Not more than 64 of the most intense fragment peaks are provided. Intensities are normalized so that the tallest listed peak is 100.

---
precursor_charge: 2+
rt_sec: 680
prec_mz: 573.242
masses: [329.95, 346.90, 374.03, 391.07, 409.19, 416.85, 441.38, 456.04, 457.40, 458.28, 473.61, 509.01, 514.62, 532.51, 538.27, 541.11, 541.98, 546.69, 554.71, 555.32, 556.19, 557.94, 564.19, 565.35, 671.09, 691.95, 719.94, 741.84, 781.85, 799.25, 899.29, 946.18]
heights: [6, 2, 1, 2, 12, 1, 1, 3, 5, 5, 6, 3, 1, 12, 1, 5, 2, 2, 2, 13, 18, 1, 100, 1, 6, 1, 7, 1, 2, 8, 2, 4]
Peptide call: QAM[Oxidation]QDFSM[Oxidation]R - very strong
Mods: oxidation on M3 and oxidation on M8
Theoretical neutral mass: 1144.4641 Da
Intensity explained: 69%
Cleavages seen: 6 of 8
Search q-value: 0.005
Identified fragments:
y3 409.19
y4 556.19
y5 671.09
y6 799.25
y7 946.18
y7(2+) 473.61
y8(2+) 509.01
b3 346.90
b3-17 329.95
p-18(2+) 564.19

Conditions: The proteins had been digested by trypsin. Tandem mass spectra were obtained on LTQ Orbitrap by means of CID fragmentation. Expect fragment mass errors of up to 0.5 m/z.